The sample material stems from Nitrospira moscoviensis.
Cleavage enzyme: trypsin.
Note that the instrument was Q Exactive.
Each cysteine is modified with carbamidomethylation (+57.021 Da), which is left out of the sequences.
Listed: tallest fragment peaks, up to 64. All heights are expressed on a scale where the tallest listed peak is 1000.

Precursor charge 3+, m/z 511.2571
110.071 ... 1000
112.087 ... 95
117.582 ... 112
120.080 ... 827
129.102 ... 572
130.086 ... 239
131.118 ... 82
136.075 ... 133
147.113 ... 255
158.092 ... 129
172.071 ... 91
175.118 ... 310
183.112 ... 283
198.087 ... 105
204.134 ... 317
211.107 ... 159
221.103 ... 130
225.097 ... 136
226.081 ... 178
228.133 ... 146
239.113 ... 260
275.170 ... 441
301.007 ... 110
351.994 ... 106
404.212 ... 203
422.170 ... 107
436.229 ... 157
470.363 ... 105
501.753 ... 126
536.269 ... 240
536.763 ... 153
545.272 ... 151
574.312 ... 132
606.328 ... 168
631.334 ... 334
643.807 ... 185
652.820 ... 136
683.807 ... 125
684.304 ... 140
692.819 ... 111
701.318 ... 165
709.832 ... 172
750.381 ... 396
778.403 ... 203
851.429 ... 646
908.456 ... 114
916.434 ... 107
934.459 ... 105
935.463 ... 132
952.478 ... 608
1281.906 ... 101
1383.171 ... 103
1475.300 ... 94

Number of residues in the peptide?
The peptide has 15 residues.

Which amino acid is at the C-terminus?
R = arginine.

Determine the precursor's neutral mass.
Neutral mass = 3 × (m/z − 1.00728) = 1530.749 Da.

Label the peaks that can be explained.
175.12 y1 +R, 436.23 y3 +NF, 606.33 y5 +GL, 750.38 y7 +GS, 851.43 y8 +T, 952.48 y9 +T, 545.27 y10 2+ +H, 652.82 y13 2+ +GGT, 709.83 y14 2+ +N, 228.13 b2 +LN, 158.09 y1-NH3, 934.46 y9-H2O, 935.46 y9-NH3, 536.27 y10-H2O 2+, 536.76 y10-NH3 2+, 643.81 y13-H2O 2+, 701.32 y14-NH3 2+, 211.11 b2-NH3, 172.07 NG internal, 221.10 TH-H2O internal, 239.11 TH internal, 110.07 immonium H, 112.09 immonium R-NH3, 120.08 immonium F

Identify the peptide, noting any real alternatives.
LNGGTHTTGSGLNFR
P(correct): 99%

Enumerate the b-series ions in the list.
b2.

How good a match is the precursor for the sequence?
A theoretical m/z of 511.2586 puts the error at -2.9 ppm.

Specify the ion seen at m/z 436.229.
Peak m/z 436.229 -> y3: the last 3 residues (NFR), charge 1+.